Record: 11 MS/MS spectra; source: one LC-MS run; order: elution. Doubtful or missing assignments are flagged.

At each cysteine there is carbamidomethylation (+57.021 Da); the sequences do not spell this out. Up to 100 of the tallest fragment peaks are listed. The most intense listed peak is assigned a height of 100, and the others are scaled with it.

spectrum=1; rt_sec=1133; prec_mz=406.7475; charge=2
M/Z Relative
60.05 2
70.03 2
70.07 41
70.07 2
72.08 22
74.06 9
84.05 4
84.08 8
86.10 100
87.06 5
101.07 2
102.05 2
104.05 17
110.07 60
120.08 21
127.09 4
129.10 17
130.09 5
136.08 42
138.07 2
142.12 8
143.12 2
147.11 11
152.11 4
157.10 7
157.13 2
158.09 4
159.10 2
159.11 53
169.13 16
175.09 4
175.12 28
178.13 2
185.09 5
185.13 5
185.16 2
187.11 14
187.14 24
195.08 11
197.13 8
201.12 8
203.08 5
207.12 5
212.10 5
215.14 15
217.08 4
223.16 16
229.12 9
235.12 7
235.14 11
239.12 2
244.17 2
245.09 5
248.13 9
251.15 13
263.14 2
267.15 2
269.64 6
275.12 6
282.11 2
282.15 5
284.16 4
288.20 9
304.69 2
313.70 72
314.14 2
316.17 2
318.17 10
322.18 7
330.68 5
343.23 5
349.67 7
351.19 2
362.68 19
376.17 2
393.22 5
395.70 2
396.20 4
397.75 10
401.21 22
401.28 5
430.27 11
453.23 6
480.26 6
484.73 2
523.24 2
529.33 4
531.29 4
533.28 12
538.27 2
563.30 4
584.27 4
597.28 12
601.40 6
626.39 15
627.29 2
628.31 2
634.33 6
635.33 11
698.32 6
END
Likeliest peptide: SVPVSPVK, 0.60; alternatively something else, 0.40
Identified fragments:
- 147.11: y1
- 343.23: y3
- 430.27: y4
- 529.33: y5
- 626.39: y6
- 313.70: y6²⁺
- 187.11: b2
- 284.16: b3
- 129.10: y1-H2O
- 130.09: y1-NH3
- 207.12: y4-NH3²⁺
- 304.69: y6-H2O²⁺
- 60.05: a1
- 159.11: a2
- 397.75: precursor-H2O²⁺
- 70.07: imm(P)
- 72.08: imm(V)
- 84.08: imm(K-NH3)
Likely also present: HLAMMPHPER, 3+, precursor 406.87. Ions: y1 175.12, b2 251.15, y3 401.21, b4 453.23, y4 538.27, b5 584.27, y5 635.33

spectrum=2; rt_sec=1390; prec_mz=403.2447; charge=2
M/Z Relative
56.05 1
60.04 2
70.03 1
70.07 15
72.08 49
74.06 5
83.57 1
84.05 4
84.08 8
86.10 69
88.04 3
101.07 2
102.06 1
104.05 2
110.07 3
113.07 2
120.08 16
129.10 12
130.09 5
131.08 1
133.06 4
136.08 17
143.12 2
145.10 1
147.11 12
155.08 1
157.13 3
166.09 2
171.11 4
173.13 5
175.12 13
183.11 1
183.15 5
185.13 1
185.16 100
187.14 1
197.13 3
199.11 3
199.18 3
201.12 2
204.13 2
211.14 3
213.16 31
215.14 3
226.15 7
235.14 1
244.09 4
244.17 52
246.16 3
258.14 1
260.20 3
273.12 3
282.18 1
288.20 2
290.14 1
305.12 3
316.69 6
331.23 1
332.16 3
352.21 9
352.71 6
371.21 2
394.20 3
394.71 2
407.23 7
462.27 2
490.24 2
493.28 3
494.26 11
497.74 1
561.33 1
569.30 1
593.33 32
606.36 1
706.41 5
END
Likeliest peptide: VIVSYPK, 0.95
Precursor error: +0.4 ppm
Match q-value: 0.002
Order not fixed by the main ion series: none
Identified fragments:
- 147.11: y1
- 244.17: y2
- 407.23: y3
- 494.26: y4
- 593.33: y5
- 706.41: y6
- 213.16: b2
- 129.10: y1-H2O
- 130.09: y1-NH3
- 226.15: y2-H2O
- 185.16: a2
- 60.04: imm(S)
- 70.07: imm(P)
- 72.08: imm(V)
- 84.08: imm(K-NH3)
- 86.10: imm(L/I)
- 136.08: imm(Y)

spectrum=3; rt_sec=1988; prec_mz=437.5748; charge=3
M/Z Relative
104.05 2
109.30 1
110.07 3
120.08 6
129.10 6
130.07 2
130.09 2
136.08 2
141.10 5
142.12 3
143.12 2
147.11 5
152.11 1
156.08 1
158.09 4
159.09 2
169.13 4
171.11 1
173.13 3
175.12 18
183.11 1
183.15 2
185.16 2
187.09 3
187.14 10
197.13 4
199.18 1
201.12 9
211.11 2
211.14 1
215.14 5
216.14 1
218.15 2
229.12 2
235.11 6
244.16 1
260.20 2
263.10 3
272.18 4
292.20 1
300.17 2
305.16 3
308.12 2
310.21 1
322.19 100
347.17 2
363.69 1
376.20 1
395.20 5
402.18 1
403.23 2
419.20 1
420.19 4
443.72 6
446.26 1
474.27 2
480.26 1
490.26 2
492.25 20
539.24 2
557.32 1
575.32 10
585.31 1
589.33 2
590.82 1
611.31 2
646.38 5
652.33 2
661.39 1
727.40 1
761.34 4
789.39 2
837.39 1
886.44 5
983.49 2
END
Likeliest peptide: LTIPPHLGYGDK, 0.99
Precursor error: -0.4 ppm
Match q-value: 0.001
Order not fixed by the main ion series: L1-T2, G8-D11
Identified fragments:
- 147.11: y1
- 539.24: y5
- 652.33: y6
- 789.39: y7
- 395.20: y7²⁺
- 886.44: y8
- 443.72: y8²⁺
- 983.49: y9
- 492.25: y9²⁺
- 215.14: b2
- 129.10: y1-H2O
- 130.09: y1-NH3
- 197.13: b2-H2O
- 310.21: b3-H2O
- 187.14: a2
- 110.07: imm(H)
- 136.08: imm(Y)

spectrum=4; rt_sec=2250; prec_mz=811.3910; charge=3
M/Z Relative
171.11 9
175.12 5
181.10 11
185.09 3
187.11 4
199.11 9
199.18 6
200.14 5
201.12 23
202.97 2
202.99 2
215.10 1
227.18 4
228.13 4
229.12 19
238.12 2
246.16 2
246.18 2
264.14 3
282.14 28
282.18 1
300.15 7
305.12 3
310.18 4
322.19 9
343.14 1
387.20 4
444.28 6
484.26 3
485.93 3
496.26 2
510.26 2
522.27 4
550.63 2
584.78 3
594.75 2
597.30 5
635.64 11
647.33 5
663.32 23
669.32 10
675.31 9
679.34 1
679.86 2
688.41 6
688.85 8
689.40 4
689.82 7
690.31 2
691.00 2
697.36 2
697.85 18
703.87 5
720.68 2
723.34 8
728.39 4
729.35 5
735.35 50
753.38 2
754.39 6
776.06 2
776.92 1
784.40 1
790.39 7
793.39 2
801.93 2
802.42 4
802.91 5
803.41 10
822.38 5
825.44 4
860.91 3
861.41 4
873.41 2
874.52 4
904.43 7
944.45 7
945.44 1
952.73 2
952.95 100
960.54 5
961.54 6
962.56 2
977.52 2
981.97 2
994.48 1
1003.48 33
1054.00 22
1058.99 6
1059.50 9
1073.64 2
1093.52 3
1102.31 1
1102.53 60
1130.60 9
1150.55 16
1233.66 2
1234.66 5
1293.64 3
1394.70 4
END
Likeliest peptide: VEPTTPSSQEPTREELEAEFR, 0.99
Precursor error: +0.4 ppm
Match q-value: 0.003
Order not fixed by the main ion series: V1-E2, S8-Q9, P11-E17, A18-E19
Identified fragments:
- 175.12: y1
- 322.19: y2
- 522.27: y4
- 688.85: y11²⁺
- 753.38: y12²⁺
- 860.91: y14²⁺
- 904.43: y15²⁺
- 952.95: y16²⁺
- 1003.48: y17²⁺
- 1054.00: y18²⁺
- 1102.53: y19²⁺
- 735.35: y19³⁺
- 229.12: b2
- 944.45: y16-NH3²⁺
- 994.48: y17-H2O²⁺
- 1093.52: y19-H2O²⁺
- 510.26: b5-H2O
- 201.12: a2
- 171.11: int. PT-CO
- 181.10: int. PT-H2O
- 185.09: int. PS
- 199.11: int. PT
- 282.14: int. PTT-H2O
- 300.15: int. PTT
- 861.41: y14²⁺ isotope
Likely also present: LLCCLSGKPFPTVK, 2+, precursor 810.44. Ions: b2 227.18, y2 246.18, b3 387.20, y4 444.28, y6 688.41, y10 1073.64

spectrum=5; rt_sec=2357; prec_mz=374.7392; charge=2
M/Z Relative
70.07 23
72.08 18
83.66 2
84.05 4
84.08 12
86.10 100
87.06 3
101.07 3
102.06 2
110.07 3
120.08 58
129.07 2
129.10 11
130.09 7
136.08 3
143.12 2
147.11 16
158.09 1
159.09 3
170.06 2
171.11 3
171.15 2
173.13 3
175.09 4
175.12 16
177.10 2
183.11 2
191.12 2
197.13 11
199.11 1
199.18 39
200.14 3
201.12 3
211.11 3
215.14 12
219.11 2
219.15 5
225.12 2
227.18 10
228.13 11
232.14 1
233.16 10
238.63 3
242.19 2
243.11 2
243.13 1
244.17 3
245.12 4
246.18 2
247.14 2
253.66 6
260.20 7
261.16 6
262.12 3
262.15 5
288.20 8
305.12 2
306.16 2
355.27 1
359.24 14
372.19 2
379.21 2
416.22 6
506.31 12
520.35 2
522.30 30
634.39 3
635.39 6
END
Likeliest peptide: no peptide assigned

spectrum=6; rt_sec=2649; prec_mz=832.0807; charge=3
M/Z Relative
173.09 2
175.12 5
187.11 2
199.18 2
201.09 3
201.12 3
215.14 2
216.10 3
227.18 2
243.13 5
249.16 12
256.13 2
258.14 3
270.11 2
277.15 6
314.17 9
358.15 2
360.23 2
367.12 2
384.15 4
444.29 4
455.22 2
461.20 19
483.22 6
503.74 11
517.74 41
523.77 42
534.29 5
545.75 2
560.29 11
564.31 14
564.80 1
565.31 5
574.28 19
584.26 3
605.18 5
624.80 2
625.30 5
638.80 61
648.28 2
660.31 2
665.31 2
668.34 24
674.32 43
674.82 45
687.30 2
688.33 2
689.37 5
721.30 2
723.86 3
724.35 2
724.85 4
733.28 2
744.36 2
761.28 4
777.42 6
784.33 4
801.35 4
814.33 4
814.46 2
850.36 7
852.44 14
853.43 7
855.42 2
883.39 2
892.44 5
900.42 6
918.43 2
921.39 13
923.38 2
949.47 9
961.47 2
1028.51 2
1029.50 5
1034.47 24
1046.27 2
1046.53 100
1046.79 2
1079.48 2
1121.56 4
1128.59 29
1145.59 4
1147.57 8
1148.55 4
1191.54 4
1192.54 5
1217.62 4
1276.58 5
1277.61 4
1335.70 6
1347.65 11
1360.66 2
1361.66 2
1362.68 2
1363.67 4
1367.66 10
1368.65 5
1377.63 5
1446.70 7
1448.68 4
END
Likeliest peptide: no reliable match

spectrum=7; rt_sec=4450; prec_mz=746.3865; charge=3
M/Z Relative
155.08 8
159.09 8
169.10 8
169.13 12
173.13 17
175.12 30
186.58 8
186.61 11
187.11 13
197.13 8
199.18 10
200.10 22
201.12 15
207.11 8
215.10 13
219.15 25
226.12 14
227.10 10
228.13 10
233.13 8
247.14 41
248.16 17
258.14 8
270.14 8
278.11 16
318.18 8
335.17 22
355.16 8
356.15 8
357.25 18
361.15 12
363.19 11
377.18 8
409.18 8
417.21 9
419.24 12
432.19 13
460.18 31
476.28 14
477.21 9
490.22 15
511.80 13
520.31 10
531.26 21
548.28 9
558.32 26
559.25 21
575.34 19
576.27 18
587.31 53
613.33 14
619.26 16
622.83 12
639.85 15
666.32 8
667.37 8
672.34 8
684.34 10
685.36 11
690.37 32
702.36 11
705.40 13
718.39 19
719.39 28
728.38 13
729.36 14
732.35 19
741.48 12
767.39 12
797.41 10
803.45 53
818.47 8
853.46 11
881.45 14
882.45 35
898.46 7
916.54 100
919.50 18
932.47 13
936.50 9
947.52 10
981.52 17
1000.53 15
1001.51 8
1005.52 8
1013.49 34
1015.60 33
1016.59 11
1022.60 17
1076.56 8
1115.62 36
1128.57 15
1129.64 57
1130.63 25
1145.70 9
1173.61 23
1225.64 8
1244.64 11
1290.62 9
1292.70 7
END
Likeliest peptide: no peptide assigned

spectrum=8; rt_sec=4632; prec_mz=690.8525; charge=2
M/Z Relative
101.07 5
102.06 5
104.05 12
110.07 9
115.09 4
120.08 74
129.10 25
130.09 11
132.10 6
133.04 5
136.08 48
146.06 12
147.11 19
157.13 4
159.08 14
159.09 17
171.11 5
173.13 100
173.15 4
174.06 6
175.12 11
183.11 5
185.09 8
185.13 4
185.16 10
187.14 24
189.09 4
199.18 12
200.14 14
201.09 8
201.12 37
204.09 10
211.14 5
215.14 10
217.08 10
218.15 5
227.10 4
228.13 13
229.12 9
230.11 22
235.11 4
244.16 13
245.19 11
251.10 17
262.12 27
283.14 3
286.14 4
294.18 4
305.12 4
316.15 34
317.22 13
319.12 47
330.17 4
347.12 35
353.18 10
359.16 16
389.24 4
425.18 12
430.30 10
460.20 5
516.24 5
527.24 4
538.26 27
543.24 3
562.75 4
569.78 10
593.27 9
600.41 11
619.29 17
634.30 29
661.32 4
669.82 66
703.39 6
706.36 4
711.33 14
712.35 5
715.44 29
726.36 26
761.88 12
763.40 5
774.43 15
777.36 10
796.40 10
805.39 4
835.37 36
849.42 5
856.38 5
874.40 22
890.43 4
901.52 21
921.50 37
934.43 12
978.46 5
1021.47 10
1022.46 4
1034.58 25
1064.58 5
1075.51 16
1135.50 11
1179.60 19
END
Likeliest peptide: CWIFAALNVMR, 0.40; alternatively something else, 0.60
Identified fragments:
- 175.12: y1
- 703.39: y6
- 774.43: y7
- 921.50: y8
- 1034.58: y9
- 347.12: b2
- 460.20: b3
- 133.04: a1
- 319.12: a2
- 104.05: imm(M)
- 120.08: imm(F)
- 159.09: imm(W)

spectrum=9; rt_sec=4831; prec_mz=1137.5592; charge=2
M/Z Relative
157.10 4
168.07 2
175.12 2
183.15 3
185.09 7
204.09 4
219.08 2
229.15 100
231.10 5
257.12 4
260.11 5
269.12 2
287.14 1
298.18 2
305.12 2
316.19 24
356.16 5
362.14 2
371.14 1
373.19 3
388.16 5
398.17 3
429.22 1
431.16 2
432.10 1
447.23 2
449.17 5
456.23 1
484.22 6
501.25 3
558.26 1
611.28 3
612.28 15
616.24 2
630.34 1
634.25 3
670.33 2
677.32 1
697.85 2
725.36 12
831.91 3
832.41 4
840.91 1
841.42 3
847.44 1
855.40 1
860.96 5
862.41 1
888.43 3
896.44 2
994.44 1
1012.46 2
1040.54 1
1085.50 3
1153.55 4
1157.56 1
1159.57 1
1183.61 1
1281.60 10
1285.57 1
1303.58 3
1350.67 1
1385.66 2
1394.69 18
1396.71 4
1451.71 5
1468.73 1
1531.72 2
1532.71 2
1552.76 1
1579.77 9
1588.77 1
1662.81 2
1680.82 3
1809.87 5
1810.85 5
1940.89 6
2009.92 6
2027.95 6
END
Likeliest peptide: unidentified

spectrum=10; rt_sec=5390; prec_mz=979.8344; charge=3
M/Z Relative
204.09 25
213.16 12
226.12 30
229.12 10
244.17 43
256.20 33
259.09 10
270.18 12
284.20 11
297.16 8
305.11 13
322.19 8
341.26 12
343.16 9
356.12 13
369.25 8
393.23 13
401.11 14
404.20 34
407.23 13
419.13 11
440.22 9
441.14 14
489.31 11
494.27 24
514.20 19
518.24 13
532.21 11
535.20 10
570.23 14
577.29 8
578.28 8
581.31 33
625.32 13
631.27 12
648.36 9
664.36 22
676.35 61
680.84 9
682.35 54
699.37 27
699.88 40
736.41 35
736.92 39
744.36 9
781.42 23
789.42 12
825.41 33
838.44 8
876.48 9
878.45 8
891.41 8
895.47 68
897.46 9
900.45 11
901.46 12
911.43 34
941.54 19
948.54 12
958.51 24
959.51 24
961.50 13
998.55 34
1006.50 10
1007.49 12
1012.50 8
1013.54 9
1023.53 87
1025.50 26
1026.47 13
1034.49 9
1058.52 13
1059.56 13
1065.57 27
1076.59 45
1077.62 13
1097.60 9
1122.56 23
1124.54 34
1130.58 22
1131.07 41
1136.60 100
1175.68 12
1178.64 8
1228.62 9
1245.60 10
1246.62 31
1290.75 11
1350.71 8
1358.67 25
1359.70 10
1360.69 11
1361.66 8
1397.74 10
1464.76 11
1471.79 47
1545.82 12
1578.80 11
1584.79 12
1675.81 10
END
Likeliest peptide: EECIVLSNLFCTPQAVQTVLDLYPK, 0.95
Precursor error: +5.1 ppm
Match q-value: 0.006
Order not fixed by the main ion series: S7-L9, F10-T12, P13-A15, T18-L22, P24-K25
Identified fragments:
- 244.17: y2
- 407.23: y3
- 948.54: y8
- 1076.59: y9
- 1175.68: y10
- 1471.79: y13
- 736.41: y13²⁺
- 259.09: b2
- 419.13: b3
- 532.21: b4
- 631.27: b5
- 744.36: b6
- 1058.52: b9
- 1059.56: y9-NH3
- 401.11: b3-H2O
- 514.20: b4-H2O
- 736.92: y13²⁺ isotope

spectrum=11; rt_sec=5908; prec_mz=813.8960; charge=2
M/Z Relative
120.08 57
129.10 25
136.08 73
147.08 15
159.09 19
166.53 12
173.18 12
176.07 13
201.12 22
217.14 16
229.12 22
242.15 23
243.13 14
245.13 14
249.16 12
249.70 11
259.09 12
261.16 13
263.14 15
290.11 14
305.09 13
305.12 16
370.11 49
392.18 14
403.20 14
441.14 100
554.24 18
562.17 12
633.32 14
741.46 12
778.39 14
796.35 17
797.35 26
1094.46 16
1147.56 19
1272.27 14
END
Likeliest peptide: not identified

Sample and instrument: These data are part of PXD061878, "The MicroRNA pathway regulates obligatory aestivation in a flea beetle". The sample was sourced from Psylliodes chrysocephalus. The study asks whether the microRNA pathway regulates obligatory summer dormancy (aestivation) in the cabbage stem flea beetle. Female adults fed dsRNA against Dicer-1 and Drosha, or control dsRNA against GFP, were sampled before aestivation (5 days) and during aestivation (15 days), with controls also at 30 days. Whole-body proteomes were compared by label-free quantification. Protease: trypsin. The instrument in this experiment was Q Exactive; ions were fragmented by HCD.